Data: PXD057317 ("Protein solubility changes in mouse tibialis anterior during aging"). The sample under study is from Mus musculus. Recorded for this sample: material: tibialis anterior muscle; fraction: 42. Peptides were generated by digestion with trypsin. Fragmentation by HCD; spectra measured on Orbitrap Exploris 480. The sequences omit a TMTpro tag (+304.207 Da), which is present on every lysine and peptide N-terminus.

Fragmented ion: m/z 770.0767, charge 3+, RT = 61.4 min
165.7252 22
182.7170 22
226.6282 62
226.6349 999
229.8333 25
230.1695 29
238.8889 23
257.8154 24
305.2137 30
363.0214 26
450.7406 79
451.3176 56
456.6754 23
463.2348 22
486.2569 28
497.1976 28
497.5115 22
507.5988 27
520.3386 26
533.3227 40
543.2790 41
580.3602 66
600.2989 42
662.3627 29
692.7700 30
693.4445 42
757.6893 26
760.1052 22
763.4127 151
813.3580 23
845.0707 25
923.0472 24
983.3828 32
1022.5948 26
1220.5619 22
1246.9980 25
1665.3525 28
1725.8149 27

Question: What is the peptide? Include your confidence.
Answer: EVETHANNSSIELEK 0.99

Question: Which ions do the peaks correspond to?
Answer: 451.3176 (y1), 580.3602 (y2), 693.4445 (y3), 1022.5948 (y6), 533.3227 (b2), 662.3627 (b3), 763.4127 (b4), 450.7406 (b5²⁺), 486.2569 (b6²⁺), 543.2790 (b7²⁺), 600.2989 (b8²⁺), 305.2137 (cleaved tag)

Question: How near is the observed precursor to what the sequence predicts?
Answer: The theoretical m/z is 770.0807, which gives an error of -5.2 ppm.